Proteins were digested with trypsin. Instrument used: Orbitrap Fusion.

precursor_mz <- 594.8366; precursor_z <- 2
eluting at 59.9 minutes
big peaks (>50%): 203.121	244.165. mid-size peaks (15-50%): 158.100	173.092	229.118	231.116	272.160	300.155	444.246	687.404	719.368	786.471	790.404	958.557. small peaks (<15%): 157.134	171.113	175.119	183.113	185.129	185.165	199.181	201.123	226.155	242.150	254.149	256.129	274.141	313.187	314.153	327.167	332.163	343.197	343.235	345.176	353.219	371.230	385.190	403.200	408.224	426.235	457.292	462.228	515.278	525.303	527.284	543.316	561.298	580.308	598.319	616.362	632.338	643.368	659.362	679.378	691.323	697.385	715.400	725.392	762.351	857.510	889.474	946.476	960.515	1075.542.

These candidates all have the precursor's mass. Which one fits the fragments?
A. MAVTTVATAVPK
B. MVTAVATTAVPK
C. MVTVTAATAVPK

Answer: B
In terms of matched b and y ions, the counts are 4 for A, 10 for B and 6 for C.

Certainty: 99%
Interpreted peaks:
  203.121 a2
  244.165 y2
  231.116 b2
  687.404 y7
  958.557 y10
  173.092 internal TA
  272.160 internal VTA
  786.471 y8
  385.190 b4-H2O
  314.153 b3-H2O
  332.163 b3
  226.155 y2-H2O
  345.176 internal ATTA
  201.123 internal VT
  616.362 y6
  242.150 internal AVA
  254.149 internal VTA-H2O
  403.200 b4
  857.510 y9
  343.235 y3
  171.113 internal AV
  183.113 internal VT-H2O
  256.129 internal ATT-H2O
  343.197 internal TAVA
  371.230 internal VTAV
  274.141 internal ATT
Likely interfering peptide: IDAVASAVASER, 2+, precursor 594.82. Ions: y1 175.119, b2 229.118, b3 300.155, y4 462.228, y5 561.298, y6 632.338, y7 719.368, y8 790.404, y9 889.474, y10 960.515, y11 1075.542